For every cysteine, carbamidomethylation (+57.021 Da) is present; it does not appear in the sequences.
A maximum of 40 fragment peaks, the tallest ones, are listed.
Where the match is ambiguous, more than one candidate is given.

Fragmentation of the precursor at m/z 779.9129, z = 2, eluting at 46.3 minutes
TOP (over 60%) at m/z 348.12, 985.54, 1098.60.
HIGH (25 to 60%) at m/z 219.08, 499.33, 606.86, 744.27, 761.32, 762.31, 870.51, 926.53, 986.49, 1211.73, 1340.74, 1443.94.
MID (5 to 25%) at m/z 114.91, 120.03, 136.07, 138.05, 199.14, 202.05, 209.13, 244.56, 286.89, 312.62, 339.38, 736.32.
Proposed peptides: {"AM[Oxidation]EIIDELEPVKR": "99%"}
Modified residues: oxidation on M2 | Formula: C67H115N17O23S | Monoisotopic mass: 1557.8072 Da | Precursor mass error: +2.6 ppm | Bond coverage: 6 of 12 | Stretches of unproven order: A1-M2, E7-E9, P10-R13
Peak assignments: y9 = 1098.60; b3 = 348.12; y8 = 985.54; y11 = 1340.74; y4 = 499.33; b2 = 219.08; y7 = 870.51

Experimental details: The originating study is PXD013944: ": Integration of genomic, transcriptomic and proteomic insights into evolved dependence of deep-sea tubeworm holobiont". The proteins underwent trypsin digestion. Note that the instrument was LTQ Orbitrap.